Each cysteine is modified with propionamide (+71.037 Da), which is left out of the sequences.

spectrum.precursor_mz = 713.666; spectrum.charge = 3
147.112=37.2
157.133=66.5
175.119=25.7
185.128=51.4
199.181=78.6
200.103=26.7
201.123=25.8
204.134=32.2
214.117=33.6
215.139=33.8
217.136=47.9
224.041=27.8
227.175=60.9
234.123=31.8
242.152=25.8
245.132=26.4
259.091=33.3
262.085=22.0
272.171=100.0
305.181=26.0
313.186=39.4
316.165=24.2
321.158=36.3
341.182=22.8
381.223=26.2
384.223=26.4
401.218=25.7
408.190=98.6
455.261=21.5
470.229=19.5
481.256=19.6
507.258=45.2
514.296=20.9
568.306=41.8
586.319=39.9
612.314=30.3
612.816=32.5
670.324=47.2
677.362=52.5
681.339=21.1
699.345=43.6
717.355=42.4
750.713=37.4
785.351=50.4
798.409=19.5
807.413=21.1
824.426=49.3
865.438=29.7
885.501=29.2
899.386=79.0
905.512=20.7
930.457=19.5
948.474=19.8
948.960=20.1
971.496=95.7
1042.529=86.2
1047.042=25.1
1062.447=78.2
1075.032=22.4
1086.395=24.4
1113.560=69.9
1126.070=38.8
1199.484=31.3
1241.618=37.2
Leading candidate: QTGSLVMVNFYNDYVSCK
Match confidence: secure, 99%
Modifications: only the fixed ones
Chemical formula: C94H143N23O30S2
Theoretical neutral mass: 2137.9813 Da
Backbone bonds with an ion: 11 of 17
Source protein: Dipeptidase 1 (DPEP1, Q3SZM7)
Location: 258-275
Residues whose order the peaks leave open: Q1-V6, V8-N9
Peak identities:
147.112: y1
245.132: y4-18^2
321.158: y2
408.190: y3
470.229: b5-17
507.258: y4
568.306: b6-18
586.319: b6
670.324: y5
699.345: b7-18
717.355: b7
785.351: y6
798.409: b8-18
899.386: y7
930.457: b9
1062.447: y8
Further peaks fit a co-eluting peptide: AIQAAFFYLEPR [z=2] - y1 175.119, b2 185.128, y2 272.171, b3 313.186, b4 384.223, b5 455.261, y4 514.296, y5 677.362, y6 824.426, y7 971.496, y8 1042.529

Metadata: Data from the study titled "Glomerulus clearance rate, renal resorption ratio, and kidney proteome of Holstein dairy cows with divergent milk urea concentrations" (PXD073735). This one is from Bos taurus. Peptides were generated by digestion with trypsin. Data acquired on Q Exactive HF.